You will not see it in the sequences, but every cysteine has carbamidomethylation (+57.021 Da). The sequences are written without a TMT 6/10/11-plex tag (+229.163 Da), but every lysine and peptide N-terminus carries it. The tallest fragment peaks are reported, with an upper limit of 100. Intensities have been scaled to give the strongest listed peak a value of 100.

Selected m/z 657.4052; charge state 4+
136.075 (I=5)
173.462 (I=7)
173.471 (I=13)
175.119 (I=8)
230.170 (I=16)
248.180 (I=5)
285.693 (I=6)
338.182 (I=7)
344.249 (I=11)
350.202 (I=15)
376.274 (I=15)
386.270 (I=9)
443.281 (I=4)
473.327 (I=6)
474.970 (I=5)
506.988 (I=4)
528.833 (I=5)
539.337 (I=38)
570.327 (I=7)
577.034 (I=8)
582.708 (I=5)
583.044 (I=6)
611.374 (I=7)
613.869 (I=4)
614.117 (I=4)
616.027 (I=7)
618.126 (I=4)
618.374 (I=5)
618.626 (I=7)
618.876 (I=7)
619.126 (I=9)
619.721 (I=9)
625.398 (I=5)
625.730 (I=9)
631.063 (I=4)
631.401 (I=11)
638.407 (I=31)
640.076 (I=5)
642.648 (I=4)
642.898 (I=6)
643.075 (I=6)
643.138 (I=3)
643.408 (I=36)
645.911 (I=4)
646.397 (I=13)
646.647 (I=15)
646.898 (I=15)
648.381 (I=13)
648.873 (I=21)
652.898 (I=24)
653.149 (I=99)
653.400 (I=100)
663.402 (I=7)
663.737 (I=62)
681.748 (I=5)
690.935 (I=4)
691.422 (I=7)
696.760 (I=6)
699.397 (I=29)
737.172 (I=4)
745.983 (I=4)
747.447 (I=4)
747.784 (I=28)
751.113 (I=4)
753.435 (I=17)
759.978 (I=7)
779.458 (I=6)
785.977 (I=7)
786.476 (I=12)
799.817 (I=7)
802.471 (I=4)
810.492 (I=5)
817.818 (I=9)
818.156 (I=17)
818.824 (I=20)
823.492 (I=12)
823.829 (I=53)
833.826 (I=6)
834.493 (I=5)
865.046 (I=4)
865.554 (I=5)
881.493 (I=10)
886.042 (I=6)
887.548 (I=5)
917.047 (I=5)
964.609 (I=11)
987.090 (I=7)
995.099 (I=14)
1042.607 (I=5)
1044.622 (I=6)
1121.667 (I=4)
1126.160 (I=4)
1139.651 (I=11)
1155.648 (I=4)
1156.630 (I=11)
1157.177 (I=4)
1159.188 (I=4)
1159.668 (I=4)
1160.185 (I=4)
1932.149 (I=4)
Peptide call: RPTDKPLRLPLQDVYK (confidence 0.99)
Elemental formula: C112[13C]12H207N28[15N]3O30
Error: -0.8 ppm
Share of listed intensity explained: 55%
Protein match: Elongation factor 1-alpha (CTHT_0012210, G0S136)
Organism: Chaetomium thermophilum
Peak assignments:
mz,ion
136.075,Y immonium
230.170,whole tag
350.202,b4^2
376.274,y1
386.270,b1
474.970,b8^3
528.833,b5^2
539.337,y2
582.708,b11^3
583.044,b11^3 iso1
625.398,b12^3
625.730,b12^3 iso1
638.407,y3
643.408,y12^3
652.898,precursor-H2O^4
653.149,precursor-NH3^4
653.400,precursor-NH3^4 iso1
663.737,b13^3
681.748,y13^3
696.760,b14^3
699.397,b4
747.784,y15^3
751.113,b15^3
753.435,y4
759.978,b9-NH3^2
785.977,y11^2
786.476,y11^2 iso1
865.046,b11-NH3^2
865.554,b11-NH3^2 iso1
881.493,y5
964.609,y12^2
995.099,b13^2
1126.160,b15^2

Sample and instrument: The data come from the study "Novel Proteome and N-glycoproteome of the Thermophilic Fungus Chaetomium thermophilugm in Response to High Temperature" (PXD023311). The biological material was derived from Thermochaetoides thermophila. The sample: strain: CGMCC 3.17990; material: mycelium; medium: CCM medium; time: 3 days growth; temperature: 30, 50 and 55 °C mixed in one TMT set; fraction: 15. The enzyme used for digestion was trypsin. Fragmentation: HCD; instrument: Q Exactive Plus.